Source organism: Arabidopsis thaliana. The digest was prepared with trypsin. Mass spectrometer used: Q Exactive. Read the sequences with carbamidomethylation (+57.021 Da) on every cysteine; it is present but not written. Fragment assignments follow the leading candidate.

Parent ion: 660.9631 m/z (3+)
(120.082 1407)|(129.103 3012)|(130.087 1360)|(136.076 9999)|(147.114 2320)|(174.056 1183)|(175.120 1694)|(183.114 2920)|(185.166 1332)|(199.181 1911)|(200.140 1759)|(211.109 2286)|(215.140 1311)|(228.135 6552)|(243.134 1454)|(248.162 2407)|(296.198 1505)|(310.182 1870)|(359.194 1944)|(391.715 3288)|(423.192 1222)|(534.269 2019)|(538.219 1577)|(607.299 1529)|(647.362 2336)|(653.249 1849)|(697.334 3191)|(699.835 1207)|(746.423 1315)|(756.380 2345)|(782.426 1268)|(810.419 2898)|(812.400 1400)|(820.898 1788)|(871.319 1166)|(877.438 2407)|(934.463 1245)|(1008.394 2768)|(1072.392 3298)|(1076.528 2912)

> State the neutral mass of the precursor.
Mass (neutral) 1979.867 Da, computed as (m/z − 1.00728) × 3.

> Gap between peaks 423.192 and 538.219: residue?
Gap of 115.027 observed, consistent with residue mass 115.027 for aspartate (D).

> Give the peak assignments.
ion	m/z
y1+ +K	147.114
y3+ +M(ox)E	423.192
y4+ +D	538.219
y5+ +D	653.249
y6+ +W(diox)	871.319
y8+ +SN	1072.392
b6+	697.334
b7+ +I	810.419
y1-H2O+	129.103
y1-NH3+	130.087
y3-CH4SO+	359.194
y8-CH4SO+	1008.394
a7+	782.426
PIEHG internal	534.269
Y immonium	136.076

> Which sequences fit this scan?
YPIEHGIVSNW(diox)DDM(ox)EK
Probability correct: 0.90